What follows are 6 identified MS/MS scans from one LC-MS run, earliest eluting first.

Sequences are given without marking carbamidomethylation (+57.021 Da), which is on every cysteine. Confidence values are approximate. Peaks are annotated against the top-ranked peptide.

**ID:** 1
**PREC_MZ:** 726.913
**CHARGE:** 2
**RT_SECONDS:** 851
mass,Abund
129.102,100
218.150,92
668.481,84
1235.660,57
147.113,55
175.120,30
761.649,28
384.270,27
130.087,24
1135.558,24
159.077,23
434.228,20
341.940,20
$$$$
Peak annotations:
129.102	y1-H2O
218.150	y2
1235.660	b11
147.113	y1
384.270	b3
130.087	y1-NH3
434.228	y4
Call: VKRPAPEQLSEAK - fairly high, 90%
Theoretical neutral mass: 1451.8096 Da; Cleavages seen: 4 of 12; Protein: Conserved domain protein (MXAN_1732, Q1DBJ1); Taxon: Myxococcus xanthus

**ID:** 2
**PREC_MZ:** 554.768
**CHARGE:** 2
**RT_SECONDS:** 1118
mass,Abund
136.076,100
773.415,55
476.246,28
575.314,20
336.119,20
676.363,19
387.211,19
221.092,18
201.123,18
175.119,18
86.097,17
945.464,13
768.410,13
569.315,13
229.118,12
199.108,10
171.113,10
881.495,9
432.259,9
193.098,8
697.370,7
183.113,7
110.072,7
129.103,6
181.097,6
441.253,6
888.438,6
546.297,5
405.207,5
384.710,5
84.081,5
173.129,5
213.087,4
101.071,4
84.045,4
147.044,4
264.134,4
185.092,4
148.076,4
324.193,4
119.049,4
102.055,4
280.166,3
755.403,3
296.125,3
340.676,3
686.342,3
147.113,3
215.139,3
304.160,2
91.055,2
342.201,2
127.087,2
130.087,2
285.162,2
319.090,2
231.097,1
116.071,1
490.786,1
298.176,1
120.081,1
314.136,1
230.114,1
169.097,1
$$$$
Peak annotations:
136.076	imm. Y
773.415	y7
476.246	y4
575.314	y5
336.119	b3
676.363	y6
387.211	y7²⁺
221.092	b2
201.123	int(TV)
175.119	y1
945.464	y9
199.108	int(PT)
171.113	int(VA)
193.098	a2
183.113	int(TV-H2O)
181.097	int(PT-H2O)
888.438	y8
405.207	y3
173.129	int(TV-CO)
213.087	int(DP)
84.045	imm. E-H2O
185.092	int(DP-CO)
102.055	imm. E
280.166	int(PTV-H2O)
755.403	y7-H2O
296.125	int(DPT-H2O)
304.160	y2
231.097	int(TE)
298.176	int(PTV)
314.136	int(DPT)
Call: YGDPTVATER - high, 99%
Theoretical neutral mass: 1107.5197 Da; Cleavages seen: 9 of 9; Protein: 3-hydroxy-3-methylglutaryl coenzyme A reductase (MXAN_5020, Q1D2E8); Taxon: Myxococcus xanthus
Probable co-eluting peptide: EVLAQHGLSR (2+, m/z 555.31): b2 229.118, b3 342.201, y4 432.259, y5 569.315, y6 697.370, y7 768.410, y8 881.495

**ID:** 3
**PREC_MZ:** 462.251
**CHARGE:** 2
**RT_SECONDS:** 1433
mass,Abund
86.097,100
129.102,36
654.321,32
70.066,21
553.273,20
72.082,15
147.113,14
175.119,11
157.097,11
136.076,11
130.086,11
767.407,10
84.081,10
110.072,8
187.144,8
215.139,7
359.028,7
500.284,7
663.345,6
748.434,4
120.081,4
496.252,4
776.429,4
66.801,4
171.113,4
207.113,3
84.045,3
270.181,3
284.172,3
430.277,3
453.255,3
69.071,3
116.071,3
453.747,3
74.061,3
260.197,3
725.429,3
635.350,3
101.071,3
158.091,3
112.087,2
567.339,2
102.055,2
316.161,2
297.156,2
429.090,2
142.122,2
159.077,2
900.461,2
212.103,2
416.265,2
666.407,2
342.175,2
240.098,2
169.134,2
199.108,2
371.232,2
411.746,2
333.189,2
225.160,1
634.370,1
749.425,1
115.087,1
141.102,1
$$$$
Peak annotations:
86.097	imm. L/I
129.102	a2
654.321	y6
553.273	y5
72.082	imm. V
175.119	y1
157.097	b2
136.076	imm. Y
767.407	y7
187.144	int(IT-CO)
215.139	int(IT)
496.252	y4
270.181	b3
74.061	imm. T
158.091	y1-NH3
112.087	imm. R-NH3
316.161	y3-NH3
159.077	int(TG)
371.232	b4
333.189	y3
Call: GVITGYSAR - high, 99%
Theoretical neutral mass: 922.4872 Da; Cleavages seen: 6 of 8; Protein: Transcriptional regulator, AsnC family (MXAN_0213, Q1DFS8); Taxon: Myxococcus xanthus

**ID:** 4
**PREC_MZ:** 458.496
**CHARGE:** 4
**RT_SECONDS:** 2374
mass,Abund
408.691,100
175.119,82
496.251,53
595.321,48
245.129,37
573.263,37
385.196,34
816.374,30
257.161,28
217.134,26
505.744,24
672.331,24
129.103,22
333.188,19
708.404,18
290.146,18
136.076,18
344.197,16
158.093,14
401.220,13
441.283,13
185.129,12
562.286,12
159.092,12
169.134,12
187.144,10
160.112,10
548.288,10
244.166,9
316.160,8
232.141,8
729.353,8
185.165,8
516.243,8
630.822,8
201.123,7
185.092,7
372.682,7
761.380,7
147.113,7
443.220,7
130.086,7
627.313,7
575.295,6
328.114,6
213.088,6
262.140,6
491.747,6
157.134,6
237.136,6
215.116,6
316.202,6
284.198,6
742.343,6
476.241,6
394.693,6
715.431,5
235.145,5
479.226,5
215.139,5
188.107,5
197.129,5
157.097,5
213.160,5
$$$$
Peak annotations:
408.691	b9²⁺
175.119	y1
496.251	y4
595.321	y5
816.374	b9
505.744	b11²⁺
333.188	y3
708.404	y6
136.076	imm. Y
158.093	y1-NH3
562.286	b12²⁺
316.160	y3-NH3
232.141	y2
185.165	int(IV-CO)
237.136	b2
215.116	y2-NH3
479.226	y4-NH3
213.160	int(IV)
Call: VHEAHGAGGPPLIVYTGR - high, 99%
Theoretical neutral mass: 1829.9537 Da; Cleavages seen: 9 of 17; Protein: histidine kinase (MXAN_0712, Q1DEE3); Taxon: Myxococcus xanthus

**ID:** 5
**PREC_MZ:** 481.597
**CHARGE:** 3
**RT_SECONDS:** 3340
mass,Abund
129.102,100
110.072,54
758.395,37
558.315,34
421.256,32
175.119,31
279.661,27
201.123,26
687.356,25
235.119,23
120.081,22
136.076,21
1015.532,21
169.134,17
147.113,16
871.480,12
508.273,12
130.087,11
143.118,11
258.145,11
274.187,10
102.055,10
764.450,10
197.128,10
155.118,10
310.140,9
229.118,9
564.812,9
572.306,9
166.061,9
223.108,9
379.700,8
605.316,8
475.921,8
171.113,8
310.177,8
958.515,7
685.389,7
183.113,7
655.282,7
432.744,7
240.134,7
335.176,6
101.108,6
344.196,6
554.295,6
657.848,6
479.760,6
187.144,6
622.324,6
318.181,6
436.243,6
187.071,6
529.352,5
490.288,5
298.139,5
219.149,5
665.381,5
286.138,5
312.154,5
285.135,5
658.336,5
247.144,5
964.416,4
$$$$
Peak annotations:
110.072	imm. H
758.395	y6
558.315	y4
421.256	y3
175.119	y1
279.661	y4²⁺
201.123	int(SL)
687.356	y5
120.081	imm. F
1015.532	y9
871.480	y7
508.273	y9²⁺
143.118	int(LG-CO)
258.145	int(LGS)
274.187	y2
102.055	imm. E
229.118	int(DL)
564.812	y10²⁺
572.306	b6
379.700	y6²⁺
475.921	parent-NH3³⁺
171.113	int(LG)
958.515	y8
685.389	b7
183.113	b2-NH3
240.134	int(LGS-H2O)
335.176	y5-H2O²⁺
101.108	a1
554.295	b6-H2O
657.848	y12²⁺
479.760	y8²⁺
622.324	y11²⁺
436.243	y7²⁺
187.071	int(AD)
298.139	b3-NH3
219.149	int(FV-CO)
286.138	int(DLG)
285.135	int(HF)
247.144	int(FV)
Call: KADLGSLAEHFVR - high, 99%
Theoretical neutral mass: 1441.7678 Da; Cleavages seen: 12 of 12; Protein: Sigma-54 dependent transcriptional regulator, Fis family (MXAN_2501, Q1D9F3); Taxon: Myxococcus xanthus

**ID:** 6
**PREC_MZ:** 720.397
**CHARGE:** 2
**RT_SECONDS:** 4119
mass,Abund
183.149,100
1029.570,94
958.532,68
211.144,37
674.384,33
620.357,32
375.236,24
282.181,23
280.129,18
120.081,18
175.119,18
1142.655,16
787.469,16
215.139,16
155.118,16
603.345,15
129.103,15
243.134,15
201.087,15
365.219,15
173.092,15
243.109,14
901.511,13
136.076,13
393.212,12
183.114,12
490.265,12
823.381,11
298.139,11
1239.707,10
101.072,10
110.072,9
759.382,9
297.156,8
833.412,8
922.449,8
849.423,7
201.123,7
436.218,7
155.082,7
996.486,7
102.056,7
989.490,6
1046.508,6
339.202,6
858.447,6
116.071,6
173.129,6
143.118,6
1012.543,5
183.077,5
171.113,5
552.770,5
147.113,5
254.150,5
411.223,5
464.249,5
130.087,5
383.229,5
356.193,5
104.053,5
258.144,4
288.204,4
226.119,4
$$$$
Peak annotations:
183.149	int(PI-CO)
1029.570	y10
958.532	y9
211.144	int(PI)
674.384	y6
620.357	y12²⁺
375.236	y3
282.181	int(API)
280.129	b3-H2O
175.119	y1
1142.655	y11
787.469	y7
603.345	y5
201.087	b2
173.092	a2
243.109	int(AGN)
901.511	y8
393.212	b4-H2O
183.114	int(SL-H2O)
490.265	y4
298.139	b3
1239.707	y12
201.123	int(SL)
102.056	a1
339.202	int(PIAG)
173.129	int(SL-CO)
1012.543	y10-NH3
183.077	b2-H2O
411.223	b4
464.249	b5-H2O
383.229	a4
356.193	int(IAGN)
288.204	y2
Call: EAPIAGNLALDSLR - high, 99%
Theoretical neutral mass: 1438.7780 Da; Cleavages seen: 12 of 13; Protein: Tetratricopeptide repeat protein (MXAN_1327, Q1DCN9); Taxon: Myxococcus xanthus

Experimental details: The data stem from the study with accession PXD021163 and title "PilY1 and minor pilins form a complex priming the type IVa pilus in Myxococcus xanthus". Organism of origin: Myxococcus xanthus DK 1622. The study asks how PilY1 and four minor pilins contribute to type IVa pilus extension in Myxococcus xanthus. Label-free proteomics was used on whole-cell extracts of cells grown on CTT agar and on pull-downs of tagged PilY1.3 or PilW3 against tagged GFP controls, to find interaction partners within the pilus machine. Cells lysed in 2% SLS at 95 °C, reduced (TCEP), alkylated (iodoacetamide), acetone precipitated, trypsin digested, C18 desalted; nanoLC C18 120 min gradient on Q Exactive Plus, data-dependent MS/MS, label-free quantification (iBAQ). Sample details: strain: DK1622 derivative. Proteins were cut into peptides with trypsin.